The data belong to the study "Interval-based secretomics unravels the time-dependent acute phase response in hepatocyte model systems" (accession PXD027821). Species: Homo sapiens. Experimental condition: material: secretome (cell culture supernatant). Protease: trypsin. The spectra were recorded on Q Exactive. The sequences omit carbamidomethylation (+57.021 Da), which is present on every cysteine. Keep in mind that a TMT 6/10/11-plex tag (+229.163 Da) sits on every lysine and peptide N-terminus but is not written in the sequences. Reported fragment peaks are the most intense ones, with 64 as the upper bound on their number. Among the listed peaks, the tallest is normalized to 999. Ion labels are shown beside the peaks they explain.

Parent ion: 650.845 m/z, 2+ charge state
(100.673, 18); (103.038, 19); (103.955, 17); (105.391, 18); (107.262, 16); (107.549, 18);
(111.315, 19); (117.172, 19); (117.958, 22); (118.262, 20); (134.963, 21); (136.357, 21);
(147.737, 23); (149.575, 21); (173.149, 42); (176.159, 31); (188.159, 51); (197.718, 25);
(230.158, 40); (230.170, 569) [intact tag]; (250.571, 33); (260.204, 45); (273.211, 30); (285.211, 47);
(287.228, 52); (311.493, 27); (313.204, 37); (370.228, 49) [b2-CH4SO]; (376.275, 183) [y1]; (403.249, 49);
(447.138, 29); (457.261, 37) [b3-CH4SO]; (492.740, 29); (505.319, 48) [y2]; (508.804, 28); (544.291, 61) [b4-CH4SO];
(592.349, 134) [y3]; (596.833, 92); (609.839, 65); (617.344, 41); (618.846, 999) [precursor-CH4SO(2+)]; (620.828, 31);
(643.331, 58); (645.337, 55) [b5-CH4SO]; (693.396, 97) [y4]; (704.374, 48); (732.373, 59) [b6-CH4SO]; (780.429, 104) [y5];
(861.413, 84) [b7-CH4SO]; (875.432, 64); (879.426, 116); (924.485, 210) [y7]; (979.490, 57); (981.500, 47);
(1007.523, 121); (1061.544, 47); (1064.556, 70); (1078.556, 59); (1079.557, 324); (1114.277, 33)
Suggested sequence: M[+15.9949]GSSTSEK (99%)
PTMs: oxidation on M1 | Theoretical neutral mass: 1299.6746 Da | Intensity explained: 56% | Cleavages seen: 6 of 7 | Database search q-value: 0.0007 | Protein: Complement component C6 (C6, P13671) | Residues: 900-907 | Taxon: Homo sapiens | Neutral mass: 1299.675 Da | Order not shown by the fragments: G2-S3